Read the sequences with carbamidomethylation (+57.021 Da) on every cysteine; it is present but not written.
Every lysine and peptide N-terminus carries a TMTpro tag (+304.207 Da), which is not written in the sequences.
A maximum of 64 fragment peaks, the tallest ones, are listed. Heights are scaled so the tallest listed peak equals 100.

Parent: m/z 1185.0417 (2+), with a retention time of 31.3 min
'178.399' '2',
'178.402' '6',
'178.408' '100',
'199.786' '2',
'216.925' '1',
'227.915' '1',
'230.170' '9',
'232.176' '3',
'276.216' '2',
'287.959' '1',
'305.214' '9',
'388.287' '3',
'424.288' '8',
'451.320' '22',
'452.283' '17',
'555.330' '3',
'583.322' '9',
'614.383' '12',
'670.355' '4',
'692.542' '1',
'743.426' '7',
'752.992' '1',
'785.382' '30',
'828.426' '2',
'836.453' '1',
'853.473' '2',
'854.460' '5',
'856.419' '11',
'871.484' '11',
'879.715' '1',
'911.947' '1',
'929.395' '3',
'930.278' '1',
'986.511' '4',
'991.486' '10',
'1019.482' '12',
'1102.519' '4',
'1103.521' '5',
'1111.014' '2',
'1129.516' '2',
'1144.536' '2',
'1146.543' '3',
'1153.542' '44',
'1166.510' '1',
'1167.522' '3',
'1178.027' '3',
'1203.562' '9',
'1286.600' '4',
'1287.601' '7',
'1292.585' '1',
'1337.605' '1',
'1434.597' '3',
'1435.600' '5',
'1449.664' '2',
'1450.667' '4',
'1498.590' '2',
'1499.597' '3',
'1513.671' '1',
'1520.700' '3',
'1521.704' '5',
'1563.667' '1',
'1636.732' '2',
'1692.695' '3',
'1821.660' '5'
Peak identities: 305.21 is cleaved tag | 424.29 is a1 | 451.32 is y1 | 452.28 is b1 | 555.33 is a2 | 583.32 is b2 | 614.38 is y2 | 670.36 is b3 | 743.43 is y3 | 785.38 is b4 | 828.43 is a5 | 853.47 is y4-18 | 854.46 is y4-17 | 856.42 is b5 | 871.48 is y4 | 986.51 is y5 | 991.49 is a6 | 1019.48 is b6 | 1102.52 is b7-64 | 1103.52 is b7-64 isotope | 1129.52 is y6-17 | 1146.54 is y6 | 1166.51 is b7 | 1203.56 is y7 | 1286.60 is y8-64 | 1434.60 is b10-64 | 1435.60 is b10-64 isotope | 1449.66 is y9-64 | 1498.59 is b10 | 1499.60 is b10 isotope | 1513.67 is y9 | 1520.70 is y10-64 | 1521.70 is y10-64 isotope
Peptide candidates:
1) FMSDAYM(+15.99)GCDQEYK: 0.99
Molecular formula: C90[13C]14H155N19[15N]4O33S3
Monoisotopic mass: 2368.0671 Da
Error: +0.7 ppm
Bond coverage: 13 of 13
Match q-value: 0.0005
Source protein: U5 small nuclear ribonucleoprotein 200 kDa helicase (SNRNP200, O75643)
Location: 2108-2121
Precursor neutral mass: 2368.069 Da
Specificity: one end was not made by the enzyme
Order taken from the database: none

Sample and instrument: The sample was prepared from Homo sapiens. Digestion: trypsin. Acquisition details: instrument Orbitrap Fusion Lumos, fragmentation HCD.